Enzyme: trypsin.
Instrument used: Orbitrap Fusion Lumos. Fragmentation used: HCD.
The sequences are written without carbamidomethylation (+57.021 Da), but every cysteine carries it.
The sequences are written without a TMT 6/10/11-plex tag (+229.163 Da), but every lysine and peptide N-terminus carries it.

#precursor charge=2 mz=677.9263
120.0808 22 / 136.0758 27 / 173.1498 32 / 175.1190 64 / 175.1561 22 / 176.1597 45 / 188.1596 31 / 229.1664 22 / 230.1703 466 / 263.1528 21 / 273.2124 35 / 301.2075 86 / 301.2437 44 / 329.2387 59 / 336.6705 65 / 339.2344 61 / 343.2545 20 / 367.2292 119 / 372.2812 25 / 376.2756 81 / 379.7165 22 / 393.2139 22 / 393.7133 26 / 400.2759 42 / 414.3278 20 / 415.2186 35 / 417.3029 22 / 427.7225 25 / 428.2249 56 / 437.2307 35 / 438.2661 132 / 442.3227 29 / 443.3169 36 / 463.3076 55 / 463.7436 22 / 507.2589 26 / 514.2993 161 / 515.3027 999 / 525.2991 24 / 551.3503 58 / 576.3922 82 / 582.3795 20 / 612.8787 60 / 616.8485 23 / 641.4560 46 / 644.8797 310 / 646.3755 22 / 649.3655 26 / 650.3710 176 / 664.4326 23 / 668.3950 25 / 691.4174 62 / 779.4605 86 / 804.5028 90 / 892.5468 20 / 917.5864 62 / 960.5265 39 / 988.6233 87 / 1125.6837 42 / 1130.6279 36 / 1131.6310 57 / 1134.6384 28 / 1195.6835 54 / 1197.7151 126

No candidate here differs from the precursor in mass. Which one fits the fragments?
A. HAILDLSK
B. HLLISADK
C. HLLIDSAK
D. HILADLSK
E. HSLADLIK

HAILDLSK (A). Per candidate, the matched b and y ions number 13 for A, 5 for B, 5 for C, 10 for D and 3 for E.

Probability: 99%
Peak labels: 230.1703 -> cleaved tag, 339.2344 -> a1, 367.2292 -> b1, 376.2756 -> y1, 438.2661 -> b2, 463.3076 -> y2, 551.3503 -> b3, 576.3922 -> y3, 664.4326 -> b4, 691.4174 -> y4, 779.4605 -> b5, 804.5028 -> y5, 892.5468 -> b6, 917.5864 -> y6, 988.6233 -> y7